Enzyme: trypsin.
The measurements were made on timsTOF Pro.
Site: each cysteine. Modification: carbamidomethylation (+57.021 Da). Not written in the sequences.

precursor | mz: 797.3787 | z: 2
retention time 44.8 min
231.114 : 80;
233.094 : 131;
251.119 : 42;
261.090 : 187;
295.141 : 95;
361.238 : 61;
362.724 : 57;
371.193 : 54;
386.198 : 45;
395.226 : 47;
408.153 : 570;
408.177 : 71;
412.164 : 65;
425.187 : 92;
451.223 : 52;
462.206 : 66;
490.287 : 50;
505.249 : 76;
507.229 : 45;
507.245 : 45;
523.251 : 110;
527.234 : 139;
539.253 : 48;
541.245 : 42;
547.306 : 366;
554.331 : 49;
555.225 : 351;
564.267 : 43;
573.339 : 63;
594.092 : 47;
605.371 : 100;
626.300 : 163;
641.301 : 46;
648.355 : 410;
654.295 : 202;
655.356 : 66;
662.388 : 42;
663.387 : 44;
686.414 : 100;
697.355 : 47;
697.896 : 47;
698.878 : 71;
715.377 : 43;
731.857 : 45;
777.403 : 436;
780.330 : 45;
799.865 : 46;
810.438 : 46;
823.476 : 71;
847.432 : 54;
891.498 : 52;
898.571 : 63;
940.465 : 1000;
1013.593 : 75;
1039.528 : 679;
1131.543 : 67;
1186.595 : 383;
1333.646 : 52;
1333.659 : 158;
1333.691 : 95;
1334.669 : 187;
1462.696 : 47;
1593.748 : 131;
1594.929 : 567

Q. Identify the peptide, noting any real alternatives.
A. MEFFVYETGETIK
Probability correct: 99%

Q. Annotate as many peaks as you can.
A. 361.238 y3 +TIK | 490.287 y4 +E | 547.306 y5 +G | 648.355 y6 +T | 777.403 y7 +E | 940.465 y8 +Y | 1039.528 y9 +V | 1186.595 y10 +F | 1333.659 y11 +F | 1462.696 y12 +E | 731.857 y12^2+ | 261.090 b2 +ME | 408.153 b3 +F | 555.225 b4 +F | 654.295 b5 +V | 233.094 a2 | 527.234 a4 | 626.300 a5 | 1593.748 precursor | 523.251 EFFV internal | 539.253 FVYE internal | 1334.669 y11 isotope
Likely interfering peptide: ISAGGPVDLVIVNAAAK, 2+, precursor 797.96. Ions: 686.414 y7 | 810.438 b9 | 898.571 y9 | 1013.593 y10